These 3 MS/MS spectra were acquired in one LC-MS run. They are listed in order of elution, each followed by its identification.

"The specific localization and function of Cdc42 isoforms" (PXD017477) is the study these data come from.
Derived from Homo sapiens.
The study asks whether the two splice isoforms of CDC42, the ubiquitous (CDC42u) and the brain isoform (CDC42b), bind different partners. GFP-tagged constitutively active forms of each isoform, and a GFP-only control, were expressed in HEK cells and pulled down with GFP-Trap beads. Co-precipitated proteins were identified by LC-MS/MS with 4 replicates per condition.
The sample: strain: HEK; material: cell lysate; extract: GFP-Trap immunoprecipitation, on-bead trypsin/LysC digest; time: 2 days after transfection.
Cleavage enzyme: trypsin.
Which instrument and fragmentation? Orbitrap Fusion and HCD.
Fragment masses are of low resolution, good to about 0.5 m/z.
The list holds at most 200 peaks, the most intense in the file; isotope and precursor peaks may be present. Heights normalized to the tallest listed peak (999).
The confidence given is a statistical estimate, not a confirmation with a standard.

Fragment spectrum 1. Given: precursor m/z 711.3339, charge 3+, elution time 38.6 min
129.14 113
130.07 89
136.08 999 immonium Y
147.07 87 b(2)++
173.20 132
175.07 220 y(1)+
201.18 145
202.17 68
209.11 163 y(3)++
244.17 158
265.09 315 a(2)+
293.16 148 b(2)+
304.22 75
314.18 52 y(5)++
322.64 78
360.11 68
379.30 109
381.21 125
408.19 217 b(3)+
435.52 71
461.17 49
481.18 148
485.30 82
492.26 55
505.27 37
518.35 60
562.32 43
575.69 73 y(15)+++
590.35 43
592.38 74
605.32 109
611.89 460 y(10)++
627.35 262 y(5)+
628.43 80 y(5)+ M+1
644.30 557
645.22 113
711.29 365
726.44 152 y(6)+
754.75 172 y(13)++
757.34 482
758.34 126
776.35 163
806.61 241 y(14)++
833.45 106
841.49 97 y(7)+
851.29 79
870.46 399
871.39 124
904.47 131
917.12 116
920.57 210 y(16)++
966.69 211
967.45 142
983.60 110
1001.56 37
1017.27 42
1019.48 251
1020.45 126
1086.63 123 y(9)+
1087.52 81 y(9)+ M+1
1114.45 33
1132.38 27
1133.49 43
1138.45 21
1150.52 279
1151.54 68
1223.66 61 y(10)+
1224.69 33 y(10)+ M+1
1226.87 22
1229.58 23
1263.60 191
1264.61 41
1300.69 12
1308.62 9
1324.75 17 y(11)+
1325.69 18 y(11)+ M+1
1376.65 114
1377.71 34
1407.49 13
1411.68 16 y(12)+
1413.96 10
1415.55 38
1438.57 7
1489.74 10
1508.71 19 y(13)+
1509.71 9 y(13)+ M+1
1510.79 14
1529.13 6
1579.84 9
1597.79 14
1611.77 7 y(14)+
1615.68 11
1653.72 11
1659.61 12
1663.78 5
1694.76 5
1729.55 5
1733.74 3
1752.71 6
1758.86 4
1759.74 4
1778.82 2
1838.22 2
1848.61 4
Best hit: YEDICPSTHNMDVPNIKR
Estimated confidence: high

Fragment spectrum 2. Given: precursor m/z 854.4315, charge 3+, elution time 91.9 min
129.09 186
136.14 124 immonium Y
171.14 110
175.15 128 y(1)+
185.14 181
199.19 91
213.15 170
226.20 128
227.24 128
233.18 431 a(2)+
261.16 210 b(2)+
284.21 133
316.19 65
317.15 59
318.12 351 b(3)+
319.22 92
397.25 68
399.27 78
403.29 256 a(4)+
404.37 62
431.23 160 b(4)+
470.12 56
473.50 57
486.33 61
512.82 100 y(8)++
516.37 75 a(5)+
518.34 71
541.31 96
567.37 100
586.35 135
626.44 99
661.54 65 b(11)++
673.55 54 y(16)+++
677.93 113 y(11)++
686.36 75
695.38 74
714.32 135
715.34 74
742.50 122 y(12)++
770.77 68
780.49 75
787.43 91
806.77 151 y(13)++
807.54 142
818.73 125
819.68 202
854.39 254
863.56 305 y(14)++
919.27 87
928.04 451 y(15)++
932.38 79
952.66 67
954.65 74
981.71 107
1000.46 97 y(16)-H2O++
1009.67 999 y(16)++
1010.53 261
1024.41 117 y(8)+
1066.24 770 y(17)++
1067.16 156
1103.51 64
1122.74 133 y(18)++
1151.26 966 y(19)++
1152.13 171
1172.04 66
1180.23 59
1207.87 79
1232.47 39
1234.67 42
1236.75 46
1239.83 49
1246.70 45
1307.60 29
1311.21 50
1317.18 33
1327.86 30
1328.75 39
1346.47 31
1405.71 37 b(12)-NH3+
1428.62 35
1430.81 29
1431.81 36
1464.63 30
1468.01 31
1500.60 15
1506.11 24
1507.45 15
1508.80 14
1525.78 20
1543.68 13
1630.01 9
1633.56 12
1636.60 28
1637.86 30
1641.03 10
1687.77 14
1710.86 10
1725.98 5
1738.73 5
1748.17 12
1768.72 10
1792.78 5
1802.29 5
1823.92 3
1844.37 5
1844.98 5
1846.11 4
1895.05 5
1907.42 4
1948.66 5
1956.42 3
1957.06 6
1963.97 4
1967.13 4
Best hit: FLGLLYELEENTDKAVECYRR
Estimated confidence: high
Organism: Homo sapiens

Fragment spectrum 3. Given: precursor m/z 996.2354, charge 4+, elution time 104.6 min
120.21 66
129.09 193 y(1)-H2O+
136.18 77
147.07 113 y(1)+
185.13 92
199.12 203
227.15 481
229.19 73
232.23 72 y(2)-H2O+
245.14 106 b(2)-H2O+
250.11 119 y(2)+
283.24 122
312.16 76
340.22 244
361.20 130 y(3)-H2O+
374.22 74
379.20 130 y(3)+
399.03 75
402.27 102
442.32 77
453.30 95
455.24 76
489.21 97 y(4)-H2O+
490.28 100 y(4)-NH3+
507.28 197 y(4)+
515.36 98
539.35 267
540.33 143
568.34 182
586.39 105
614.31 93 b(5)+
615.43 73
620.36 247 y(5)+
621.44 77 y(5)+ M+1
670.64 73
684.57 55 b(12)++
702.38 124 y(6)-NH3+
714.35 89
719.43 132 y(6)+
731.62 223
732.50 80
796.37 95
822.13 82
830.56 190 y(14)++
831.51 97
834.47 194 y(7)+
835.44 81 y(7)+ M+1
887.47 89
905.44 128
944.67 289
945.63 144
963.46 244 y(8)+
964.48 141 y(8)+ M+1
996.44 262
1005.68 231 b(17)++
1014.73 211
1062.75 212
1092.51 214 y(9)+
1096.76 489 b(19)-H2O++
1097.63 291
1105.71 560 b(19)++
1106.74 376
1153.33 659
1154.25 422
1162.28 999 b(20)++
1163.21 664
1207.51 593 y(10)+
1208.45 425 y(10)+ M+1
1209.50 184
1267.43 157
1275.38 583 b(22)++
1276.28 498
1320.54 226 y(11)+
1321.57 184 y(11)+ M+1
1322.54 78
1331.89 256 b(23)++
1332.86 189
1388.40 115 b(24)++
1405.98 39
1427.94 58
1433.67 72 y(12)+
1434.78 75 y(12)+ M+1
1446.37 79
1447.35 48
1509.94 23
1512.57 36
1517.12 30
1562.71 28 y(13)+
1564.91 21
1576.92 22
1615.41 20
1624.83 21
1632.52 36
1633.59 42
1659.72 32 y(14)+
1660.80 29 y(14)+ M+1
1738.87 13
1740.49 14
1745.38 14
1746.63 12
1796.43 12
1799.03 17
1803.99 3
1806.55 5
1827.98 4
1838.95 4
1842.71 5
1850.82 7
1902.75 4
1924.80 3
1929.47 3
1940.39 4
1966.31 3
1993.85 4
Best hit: FDLHTSSHLDTLLEREDLSLPELLDEEDVLQECK
Estimated confidence: high
Organism: Homo sapiens